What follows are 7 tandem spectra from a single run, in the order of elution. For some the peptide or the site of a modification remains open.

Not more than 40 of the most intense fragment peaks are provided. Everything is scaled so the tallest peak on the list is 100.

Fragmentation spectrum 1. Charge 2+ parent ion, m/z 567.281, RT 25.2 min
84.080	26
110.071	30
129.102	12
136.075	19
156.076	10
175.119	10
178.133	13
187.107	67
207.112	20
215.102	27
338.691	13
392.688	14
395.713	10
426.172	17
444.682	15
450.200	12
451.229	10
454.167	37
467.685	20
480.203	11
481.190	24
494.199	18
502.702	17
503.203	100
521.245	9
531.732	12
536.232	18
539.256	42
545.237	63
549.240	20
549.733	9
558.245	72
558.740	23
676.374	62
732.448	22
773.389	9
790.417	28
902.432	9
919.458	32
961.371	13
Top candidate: DVENPEFKR
Confidence in the match: 0.99
Bonds covered: 4 of 8
Precursor neutral mass: 1132.547 Da
Order not fixed by the main ion series: D1-V2, P5-K8
Peak assignments:
84.080	26	imm K-NH3
110.071	30	?
129.102	12	?
136.075	19	?
156.076	10	?
175.119	10	y1
178.133	13	?
187.107	67	a2
207.112	20	?
215.102	27	b2
338.691	13	y5^2
392.688	14	?
395.713	10	y6^2
426.172	17	?
444.682	15	?
450.200	12	?
451.229	10	y7-H2O^2
454.167	37	?
467.685	20	?
480.203	11	?
481.190	24	?
494.199	18	?
502.702	17	?
503.203	100	?
521.245	9	?
531.732	12	?
536.232	18	?
539.256	42	?
545.237	63	?
549.240	20	?
549.733	9	?
558.245	72	?
558.740	23	?
676.374	62	y5
732.448	22	?
773.389	9	y6-NH3
790.417	28	y6
902.432	9	y7-NH3
919.458	32	y7
961.371	13	?

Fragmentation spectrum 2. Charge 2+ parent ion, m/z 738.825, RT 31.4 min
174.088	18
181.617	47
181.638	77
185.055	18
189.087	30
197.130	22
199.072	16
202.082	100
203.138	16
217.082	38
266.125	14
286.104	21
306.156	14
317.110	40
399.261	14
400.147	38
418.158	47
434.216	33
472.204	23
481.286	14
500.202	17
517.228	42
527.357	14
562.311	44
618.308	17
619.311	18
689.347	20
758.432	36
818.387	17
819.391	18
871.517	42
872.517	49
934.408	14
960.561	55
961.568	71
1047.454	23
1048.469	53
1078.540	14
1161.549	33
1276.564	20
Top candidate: NSDINDEAGGDEIK
Confidence in the match: 0.90
Bonds covered: 6 of 13
Precursor neutral mass: 1475.635 Da
Order not fixed by the main ion series: N1-S2, N5-D6, G9-K14
Peak assignments:
174.088	18	a2
181.617	47	?
181.638	77	?
185.055	18	b2-NH3
189.087	30	?
197.130	22	?
199.072	16	?
202.082	100	b2
203.138	16	?
217.082	38	?
266.125	14	?
286.104	21	?
306.156	14	?
317.110	40	b3
399.261	14	?
400.147	38	?
418.158	47	?
434.216	33	?
472.204	23	internal INDE
481.286	14	?
500.202	17	?
517.228	42	?
527.357	14	?
562.311	44	?
618.308	17	y6
619.311	18	?
689.347	20	y7
758.432	36	?
818.387	17	y8
819.391	18	?
871.517	42	?
872.517	49	?
934.408	14	?
960.561	55	?
961.568	71	?
1047.454	23	y10
1048.469	53	?
1078.540	14	?
1161.549	33	?
1276.564	20	?

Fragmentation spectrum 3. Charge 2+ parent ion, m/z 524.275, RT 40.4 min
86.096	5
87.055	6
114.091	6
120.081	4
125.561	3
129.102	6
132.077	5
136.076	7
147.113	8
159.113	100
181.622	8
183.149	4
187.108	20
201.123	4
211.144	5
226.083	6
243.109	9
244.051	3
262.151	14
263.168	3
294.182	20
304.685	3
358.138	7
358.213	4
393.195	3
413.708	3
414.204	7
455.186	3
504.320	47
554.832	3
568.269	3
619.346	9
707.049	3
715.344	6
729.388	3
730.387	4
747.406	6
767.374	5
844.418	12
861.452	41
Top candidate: SVNQDPIFK
Confidence in the match: 0.99
Bonds covered: 6 of 8
Precursor neutral mass: 1046.535 Da
Order not fixed by the main ion series: S1-V2, P6-I7
Peak assignments:
86.096	5	imm L/I
87.055	6	imm N
114.091	6	?
120.081	4	imm F
125.561	3	?
129.102	6	y1-H2O
132.077	5	?
136.076	7	?
147.113	8	y1
159.113	100	a2
181.622	8	?
183.149	4	internal PI-CO
187.108	20	b2
201.123	4	?
211.144	5	internal PI
226.083	6	?
243.109	9	internal NQ
244.051	3	?
262.151	14	?
263.168	3	?
294.182	20	y2
304.685	3	?
358.138	7	internal NQD
358.213	4	internal PIF
393.195	3	?
413.708	3	?
414.204	7	?
455.186	3	internal NQDP
504.320	47	y4
554.832	3	?
568.269	3	?
619.346	9	y5
707.049	3	?
715.344	6	?
729.388	3	y6-H2O
730.387	4	y6-NH3
747.406	6	y6
767.374	5	?
844.418	12	y7-NH3
861.452	41	y7

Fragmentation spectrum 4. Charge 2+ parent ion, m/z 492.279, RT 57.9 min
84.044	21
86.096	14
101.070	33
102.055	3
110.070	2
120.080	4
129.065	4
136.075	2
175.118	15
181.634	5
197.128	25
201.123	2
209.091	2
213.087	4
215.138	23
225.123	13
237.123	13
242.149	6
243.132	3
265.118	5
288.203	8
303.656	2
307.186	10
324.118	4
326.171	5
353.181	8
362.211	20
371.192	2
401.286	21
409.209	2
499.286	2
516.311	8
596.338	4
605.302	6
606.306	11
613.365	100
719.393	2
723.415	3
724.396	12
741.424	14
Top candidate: ELQPDLLR
Confidence in the match: 0.99
Bonds covered: 6 of 7
Precursor neutral mass: 982.543 Da
Order not fixed by the main ion series: E1-L2
Peak assignments:
84.044	21	imm E-H2O
86.096	14	imm L/I
101.070	33	imm Q
102.055	3	a1
110.070	2	?
120.080	4	?
129.065	4	?
136.075	2	?
175.118	15	y1
181.634	5	?
197.128	25	?
201.123	2	?
209.091	2	?
213.087	4	internal PD
215.138	23	a2
225.123	13	b2-H2O
237.123	13	?
242.149	6	internal LQ
243.132	3	b2
265.118	5	?
288.203	8	y2
303.656	2	?
307.186	10	y5^2
324.118	4	?
326.171	5	internal PDL
353.181	8	b3-H2O
362.211	20	y6-H2O^2
371.192	2	b3
401.286	21	y3
409.209	2	?
499.286	2	y4-NH3
516.311	8	y4
596.338	4	y5-NH3
605.302	6	?
606.306	11	?
613.365	100	y5
719.393	2	?
723.415	3	y6-H2O
724.396	12	y6-NH3
741.424	14	y6

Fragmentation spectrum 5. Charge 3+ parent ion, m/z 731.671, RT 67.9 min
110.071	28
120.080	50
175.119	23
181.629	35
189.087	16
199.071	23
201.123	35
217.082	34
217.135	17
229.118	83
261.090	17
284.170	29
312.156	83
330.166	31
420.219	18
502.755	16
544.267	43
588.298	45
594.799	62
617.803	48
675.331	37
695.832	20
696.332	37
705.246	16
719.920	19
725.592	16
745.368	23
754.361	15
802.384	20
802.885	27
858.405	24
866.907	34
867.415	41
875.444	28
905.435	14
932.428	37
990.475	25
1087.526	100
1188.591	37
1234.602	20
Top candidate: DTLMENVSDPSHIDFAHHK
Confidence in the match: 0.99
Bonds covered: 10 of 18
Precursor neutral mass: 2191.991 Da
Order not fixed by the main ion series: D1-T2, S8-D9, P10-S11, H12-I13, D14-H17, H18-K19
Peak assignments:
110.071	28	imm H
120.080	50	imm F
175.119	23	?
181.629	35	?
189.087	16	a2
199.071	23	b2-H2O
201.123	35	internal ID-CO
217.082	34	b2
217.135	17	?
229.118	83	internal ID
261.090	17	internal ME
284.170	29	y2
312.156	83	b3-H2O
330.166	31	b3
420.219	18	?
502.755	16	y8^2
544.267	43	?
588.298	45	?
594.799	62	y10^2
617.803	48	?
675.331	37	?
695.832	20	y12^2
696.332	37	?
705.246	16	?
719.920	19	?
725.592	16	?
745.368	23	y13^2
754.361	15	y6
802.384	20	y14^2
802.885	27	y14^2 iso1
858.405	24	?
866.907	34	y15^2
867.415	41	y15^2 iso1
875.444	28	?
905.435	14	?
932.428	37	y16^2
990.475	25	?
1087.526	100	?
1188.591	37	y10
1234.602	20	?

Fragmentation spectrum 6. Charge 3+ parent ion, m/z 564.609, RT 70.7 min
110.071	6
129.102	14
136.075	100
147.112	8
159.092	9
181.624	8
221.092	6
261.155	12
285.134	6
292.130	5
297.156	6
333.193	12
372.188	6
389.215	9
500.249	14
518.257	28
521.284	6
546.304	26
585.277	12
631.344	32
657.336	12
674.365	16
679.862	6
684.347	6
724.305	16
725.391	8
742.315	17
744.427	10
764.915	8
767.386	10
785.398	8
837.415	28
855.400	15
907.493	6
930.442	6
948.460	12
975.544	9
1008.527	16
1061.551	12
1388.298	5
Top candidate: FHGPTDSLYQGGVWK
Confidence in the match: 0.99
Bonds covered: 7 of 14
Precursor neutral mass: 1690.805 Da
Order not fixed by the main ion series: F1-H2, G3-S7, G11-V13
Peak assignments:
110.071	6	imm H
129.102	14	y1-H2O
136.075	100	imm Y
147.112	8	y1
159.092	9	imm W
181.624	8	?
221.092	6	?
261.155	12	?
285.134	6	b2
292.130	5	internal YQ
297.156	6	?
333.193	12	y2
372.188	6	?
389.215	9	?
500.249	14	?
518.257	28	?
521.284	6	?
546.304	26	y5
585.277	12	?
631.344	32	?
657.336	12	y6-NH3
674.365	16	y6
679.862	6	?
684.347	6	?
724.305	16	b7-H2O
725.391	8	?
742.315	17	b7
744.427	10	?
764.915	8	?
767.386	10	?
785.398	8	?
837.415	28	y7
855.400	15	b8
907.493	6	?
930.442	6	?
948.460	12	?
975.544	9	?
1008.527	16	?
1061.551	12	?
1388.298	5	?

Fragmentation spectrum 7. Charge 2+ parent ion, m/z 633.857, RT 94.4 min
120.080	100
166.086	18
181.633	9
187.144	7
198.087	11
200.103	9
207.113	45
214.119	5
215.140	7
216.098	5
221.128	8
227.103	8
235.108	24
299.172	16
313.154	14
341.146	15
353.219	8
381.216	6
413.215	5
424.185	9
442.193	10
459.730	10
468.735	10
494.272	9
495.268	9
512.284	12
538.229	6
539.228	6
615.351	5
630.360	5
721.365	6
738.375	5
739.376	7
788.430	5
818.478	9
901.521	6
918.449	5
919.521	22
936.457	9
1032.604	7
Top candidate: SFITGKPVFGTL
Confidence in the match: 0.75
Precursor neutral mass: 1265.699 Da
Peak assignments:
120.080	100	imm F
166.086	18	?
181.633	9	?
187.144	7	?
198.087	11	?
200.103	9	?
207.113	45	a2
214.119	5	?
215.140	7	y2-H2O
216.098	5	?
221.128	8	?
227.103	8	?
235.108	24	b2
299.172	16	?
313.154	14	?
341.146	15	?
353.219	8	?
381.216	6	?
413.215	5	?
424.185	9	?
442.193	10	?
459.730	10	?
468.735	10	?
494.272	9	?
495.268	9	?
512.284	12	?
538.229	6	?
539.228	6	?
615.351	5	y6-H2O
630.360	5	?
721.365	6	?
738.375	5	?
739.376	7	?
788.430	5	?
818.478	9	y8
901.521	6	y9-H2O
918.449	5	?
919.521	22	y9
936.457	9	?
1032.604	7	y10

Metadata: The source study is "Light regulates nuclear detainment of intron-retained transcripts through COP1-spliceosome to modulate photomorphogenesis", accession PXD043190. The biological material was derived from Arabidopsis thaliana. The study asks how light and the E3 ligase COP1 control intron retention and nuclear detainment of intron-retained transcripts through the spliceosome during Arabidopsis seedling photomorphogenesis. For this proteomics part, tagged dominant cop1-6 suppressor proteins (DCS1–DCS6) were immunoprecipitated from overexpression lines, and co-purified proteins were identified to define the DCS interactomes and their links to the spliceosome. Sample conditions: genotype: DCS2 overexpression (YFP tag); treatment: immunoprecipitation bait DCS2 (YFP tag). Enzymatic digestion was performed using trypsin. Fragmentation: HCD; instrument: Orbitrap Fusion.